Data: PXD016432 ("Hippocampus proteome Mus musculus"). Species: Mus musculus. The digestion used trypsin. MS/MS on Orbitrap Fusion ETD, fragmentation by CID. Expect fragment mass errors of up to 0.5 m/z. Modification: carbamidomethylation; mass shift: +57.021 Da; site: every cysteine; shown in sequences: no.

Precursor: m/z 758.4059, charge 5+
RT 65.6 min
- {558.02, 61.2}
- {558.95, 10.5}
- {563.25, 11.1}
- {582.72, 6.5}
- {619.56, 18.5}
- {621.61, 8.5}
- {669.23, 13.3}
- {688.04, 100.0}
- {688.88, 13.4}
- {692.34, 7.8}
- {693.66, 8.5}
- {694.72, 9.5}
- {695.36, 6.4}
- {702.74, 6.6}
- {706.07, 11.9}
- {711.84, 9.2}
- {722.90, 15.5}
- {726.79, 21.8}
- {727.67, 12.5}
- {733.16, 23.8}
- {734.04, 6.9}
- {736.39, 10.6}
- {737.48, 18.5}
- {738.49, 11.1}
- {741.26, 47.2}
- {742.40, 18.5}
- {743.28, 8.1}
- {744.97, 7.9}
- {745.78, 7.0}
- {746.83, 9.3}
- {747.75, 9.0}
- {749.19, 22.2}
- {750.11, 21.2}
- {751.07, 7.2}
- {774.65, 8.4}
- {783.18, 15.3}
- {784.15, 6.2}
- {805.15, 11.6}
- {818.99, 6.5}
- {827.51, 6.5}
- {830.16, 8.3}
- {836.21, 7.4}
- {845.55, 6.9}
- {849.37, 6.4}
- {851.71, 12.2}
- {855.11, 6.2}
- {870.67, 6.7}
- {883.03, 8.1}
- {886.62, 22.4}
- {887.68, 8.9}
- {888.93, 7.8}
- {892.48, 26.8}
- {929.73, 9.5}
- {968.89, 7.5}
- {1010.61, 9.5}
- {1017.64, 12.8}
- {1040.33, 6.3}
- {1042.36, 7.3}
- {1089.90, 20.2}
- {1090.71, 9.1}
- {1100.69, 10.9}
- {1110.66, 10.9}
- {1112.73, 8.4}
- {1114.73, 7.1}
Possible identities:
#1 VYSPHVLNLTLVDLPGMTKVPVGDQPPDIEFQIR	0.90
PTMs: none
Elemental formula: C173H275N43O50S
Theoretical neutral mass: 3787.0019 Da
Mass error: -2.3 ppm
Share of listed intensity explained: 18%
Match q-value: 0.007
Source protein: Dynamin-1 (Dnm1, P39053)
Organism: Mus musculus
Precursor neutral mass: 3786.993 Da
Peaks accounted for: 563.25 y4, 692.34 y5, 1017.64 y8, 558.02 y9++, 1112.73 y20++, 619.56 b11++, 783.18 b14++, 892.48 b8-H2O or b25+++